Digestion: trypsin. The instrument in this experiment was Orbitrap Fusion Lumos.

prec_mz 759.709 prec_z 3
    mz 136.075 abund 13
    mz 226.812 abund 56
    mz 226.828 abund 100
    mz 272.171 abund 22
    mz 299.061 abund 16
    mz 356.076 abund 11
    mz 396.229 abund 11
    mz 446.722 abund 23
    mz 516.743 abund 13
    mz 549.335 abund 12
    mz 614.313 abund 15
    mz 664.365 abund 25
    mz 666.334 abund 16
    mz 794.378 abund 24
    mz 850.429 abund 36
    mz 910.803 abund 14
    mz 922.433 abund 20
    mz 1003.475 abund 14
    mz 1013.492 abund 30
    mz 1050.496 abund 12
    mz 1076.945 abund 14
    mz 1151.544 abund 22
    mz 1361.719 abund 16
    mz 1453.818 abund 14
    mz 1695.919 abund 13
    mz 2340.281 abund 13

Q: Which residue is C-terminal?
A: Arginine (R).

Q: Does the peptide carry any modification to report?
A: Yes. Modification list: a TMTpro tag on the N-terminus.

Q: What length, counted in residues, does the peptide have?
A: The peptide has 16 residues.

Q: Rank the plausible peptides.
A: (+304.21)-MLDEGYITQQQFDQTR (prob. 99%)

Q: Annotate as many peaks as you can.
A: b5 = 850.429; b6 = 1013.492; b3 = 664.365; y6 = 794.378; y9 = 1151.544; y7 = 922.433; imm Y = 136.075; y8-H2O++ = 516.743; b2 = 549.335; y8 = 1050.496